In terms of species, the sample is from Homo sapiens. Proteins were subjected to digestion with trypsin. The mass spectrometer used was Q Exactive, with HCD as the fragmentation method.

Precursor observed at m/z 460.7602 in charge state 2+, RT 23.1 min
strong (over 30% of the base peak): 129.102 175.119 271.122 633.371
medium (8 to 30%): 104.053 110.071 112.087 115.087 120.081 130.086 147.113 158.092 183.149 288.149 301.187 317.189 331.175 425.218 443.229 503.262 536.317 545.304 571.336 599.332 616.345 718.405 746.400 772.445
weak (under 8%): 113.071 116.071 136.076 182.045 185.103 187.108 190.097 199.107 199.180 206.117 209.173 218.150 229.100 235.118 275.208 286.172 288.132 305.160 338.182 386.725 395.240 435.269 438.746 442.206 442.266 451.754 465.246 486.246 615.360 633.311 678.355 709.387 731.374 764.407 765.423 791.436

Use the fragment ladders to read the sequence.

The uncharged mass of the precursor at m/z 460.7602 (2+) is 919.506 Da.

In the y series, reading runs from the C-terminus and begins at water plus a proton (19.018):
y1 175.119: +156.101 = R
y3 435.269: +260.150 = tentatively F + L/I, order unknown
y4 536.317: +101.048 = T
y5 633.371: +97.054 = P
From: last y ion; to: whole peptide (MH+); difference: 287.14 = tentatively M + R, or T + W, order unknown

b series, read from the N-terminus, starting from a proton (1.007):
b2 288.149: +287.142 = tentatively M + R, or T + W, order unknown
b4 486.246: +198.097 = tentatively P + T, order unknown
b5 599.332: +113.086 = L/I
b6 746.400: +147.068 = F
Step from the last b ion to MH+ less water: 156.10 = R

Together the steps give (287.142 Da)PTLFR, with each open stretch written as its mass. Any L could be I.

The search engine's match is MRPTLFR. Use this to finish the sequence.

287.142 Da is MR, whose residues add up to 287.142.
Peptide mass: 919.506 Da (calculated).

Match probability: 99%
Matched peaks:
ion	m/z
Imm-M	104.053
Imm-R-NH3	112.087
Imm-F	120.081
y(1)-NH3	158.092
y(1)	175.119
internal-PT	199.107
b(2)-NH3	271.122
b(2)	288.149
y(2)-NH3	305.160
y(5)^2	317.189
y(6)-NH3^2	386.725
y(6)^2	395.240
y(3)	435.269
p-H2O^2	451.754
b(4)	486.246
y(4)	536.317
a(5)	571.336
b(5)	599.332
y(5)-H2O	615.360
y(5)-NH3	616.345
y(5)	633.371
a(6)	718.405
b(6)	746.400
y(6)-NH3	772.445